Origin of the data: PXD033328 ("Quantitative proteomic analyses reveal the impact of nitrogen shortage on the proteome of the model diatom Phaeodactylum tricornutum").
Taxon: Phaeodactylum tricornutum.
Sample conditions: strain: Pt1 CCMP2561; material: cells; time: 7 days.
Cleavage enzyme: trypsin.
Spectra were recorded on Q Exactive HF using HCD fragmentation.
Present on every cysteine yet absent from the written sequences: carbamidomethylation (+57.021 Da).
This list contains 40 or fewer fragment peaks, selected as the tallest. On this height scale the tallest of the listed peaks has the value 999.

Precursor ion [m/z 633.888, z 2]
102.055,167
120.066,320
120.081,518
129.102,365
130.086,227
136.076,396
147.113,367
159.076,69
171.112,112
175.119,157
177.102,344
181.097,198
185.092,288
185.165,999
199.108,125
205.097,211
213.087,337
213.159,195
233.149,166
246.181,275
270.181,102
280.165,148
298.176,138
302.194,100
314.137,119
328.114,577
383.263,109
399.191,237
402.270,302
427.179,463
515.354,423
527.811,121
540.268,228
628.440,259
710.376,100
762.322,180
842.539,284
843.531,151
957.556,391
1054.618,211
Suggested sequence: LVPDDVIIGVVK - almost certain
Modified residues: none
Calculated monoisotopic mass: 1265.7595 Da
Explained intensity: 63%
Labelled peaks: y1+ = 147.113, y2+ = 246.181, y4+ = 402.270, y5+ = 515.354, y6+ = 628.440, y8+ = 842.539, y9+ = 957.556, y10+ = 1054.618, y10++ = 527.811, b2+ = 213.159, b5+ = 540.268, y1-H2O+ = 129.102, y1-NH3+ = 130.086, a2+ = 185.165, int IG = 171.112, int PD-CO = 185.092, int PD = 213.087, int IGV = 270.181, int PDD = 328.114, int VIIG = 383.263, int VPDD = 427.179